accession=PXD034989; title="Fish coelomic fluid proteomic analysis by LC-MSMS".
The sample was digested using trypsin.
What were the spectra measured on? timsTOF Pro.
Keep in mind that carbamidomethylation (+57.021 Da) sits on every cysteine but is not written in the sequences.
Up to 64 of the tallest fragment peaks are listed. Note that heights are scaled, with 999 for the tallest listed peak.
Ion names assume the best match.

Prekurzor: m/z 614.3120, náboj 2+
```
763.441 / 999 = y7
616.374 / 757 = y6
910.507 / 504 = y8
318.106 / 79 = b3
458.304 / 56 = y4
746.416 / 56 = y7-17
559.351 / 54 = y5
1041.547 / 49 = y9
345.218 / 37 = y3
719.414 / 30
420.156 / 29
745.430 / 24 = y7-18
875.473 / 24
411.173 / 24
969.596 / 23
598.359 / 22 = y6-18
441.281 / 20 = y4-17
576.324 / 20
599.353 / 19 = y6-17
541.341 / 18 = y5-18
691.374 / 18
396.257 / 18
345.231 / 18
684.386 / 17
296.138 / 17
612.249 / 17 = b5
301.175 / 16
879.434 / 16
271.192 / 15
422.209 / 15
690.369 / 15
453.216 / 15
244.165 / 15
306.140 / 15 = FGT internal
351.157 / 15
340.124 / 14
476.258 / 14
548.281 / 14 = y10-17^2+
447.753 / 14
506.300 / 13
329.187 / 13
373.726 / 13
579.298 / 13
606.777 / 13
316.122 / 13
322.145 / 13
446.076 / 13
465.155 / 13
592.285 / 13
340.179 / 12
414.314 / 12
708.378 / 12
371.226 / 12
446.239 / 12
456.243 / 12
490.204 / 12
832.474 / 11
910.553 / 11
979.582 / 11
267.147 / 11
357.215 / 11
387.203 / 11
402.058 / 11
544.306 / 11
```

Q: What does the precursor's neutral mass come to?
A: With 1.00728 as the proton mass, (m/z − 1.00728) × 2 = 1226.609 Da.

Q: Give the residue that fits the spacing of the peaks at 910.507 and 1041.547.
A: Gap: 131.040 | Match: methionine (M) | Residue mass: 131.040

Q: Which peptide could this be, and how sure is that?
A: DAMFFGTIGIR
Match confidence: almost certain, 99%

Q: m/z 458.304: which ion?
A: Ion: y4. m/z: 458.304. Corresponds to the last 4 residues (IGIR), charge 1+.

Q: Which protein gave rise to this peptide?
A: Hyaluronan and proteoglycan link protein 1a (A0A8C9XKQ7, Sander lucioperca), residues 49 to 59 (shared; other genes: 1).

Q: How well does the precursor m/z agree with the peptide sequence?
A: Compared with the calculated m/z (614.3132), the error amounts to -1.9 ppm.